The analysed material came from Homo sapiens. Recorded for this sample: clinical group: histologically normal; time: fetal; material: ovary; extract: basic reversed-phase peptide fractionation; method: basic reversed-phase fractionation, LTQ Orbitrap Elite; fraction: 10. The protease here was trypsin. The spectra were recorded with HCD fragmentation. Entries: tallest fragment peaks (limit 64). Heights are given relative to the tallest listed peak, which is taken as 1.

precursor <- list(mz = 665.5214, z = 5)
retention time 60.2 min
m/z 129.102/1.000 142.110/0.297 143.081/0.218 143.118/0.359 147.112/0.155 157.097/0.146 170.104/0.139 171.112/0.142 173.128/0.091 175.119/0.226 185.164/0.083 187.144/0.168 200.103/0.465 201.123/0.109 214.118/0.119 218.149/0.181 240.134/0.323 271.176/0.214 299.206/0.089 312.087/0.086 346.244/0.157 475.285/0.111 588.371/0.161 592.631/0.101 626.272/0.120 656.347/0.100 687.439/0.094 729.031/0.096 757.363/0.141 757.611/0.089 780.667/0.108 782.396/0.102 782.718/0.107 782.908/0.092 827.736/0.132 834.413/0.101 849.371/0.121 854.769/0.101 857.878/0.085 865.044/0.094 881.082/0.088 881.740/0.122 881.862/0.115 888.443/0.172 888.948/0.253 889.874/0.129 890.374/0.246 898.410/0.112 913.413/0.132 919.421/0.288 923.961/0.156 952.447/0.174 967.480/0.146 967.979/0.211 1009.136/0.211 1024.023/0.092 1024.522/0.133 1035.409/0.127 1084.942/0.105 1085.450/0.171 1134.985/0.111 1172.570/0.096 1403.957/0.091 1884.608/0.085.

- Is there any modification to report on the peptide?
  Yes. Mods: carbamidomethylation on C9 and carbamidomethylation on C11.

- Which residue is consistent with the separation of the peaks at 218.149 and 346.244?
  The difference is 128.095, which corresponds to lysine (K), residue mass 128.095.

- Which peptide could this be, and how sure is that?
  AAGVGLVDC(cam)HC(cam)HLSAPDFDRDLDDVLEKAK (prob. 99%)

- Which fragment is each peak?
  y(1)-H2O 129.102; b(3) 200.103; y(23)^3 919.421; y(15)^2 iso1 888.948; b(2) 143.081; y(26)^3 1009.136; y(17)^2 iso1 967.979; y(2) 218.149; y(24)^3 952.447; y(15)^2 888.443; y(5) 588.371; y(3) 346.244; y(16)^2 923.961; y(1) 147.112; y(17)^2 967.480; y(18)^2 iso1 1024.522; y(21)^3 827.736; int(GVG) 214.118; y(4) 475.285; y(2)-NH3 201.123; y(13)^2 782.396; y(15)^3 592.631; y(20)^2 1172.570; y(6) 687.439; y(18)^2 1024.023; y(22)^3 881.082

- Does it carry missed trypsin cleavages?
  Total missed: 2 (after R20 and K28).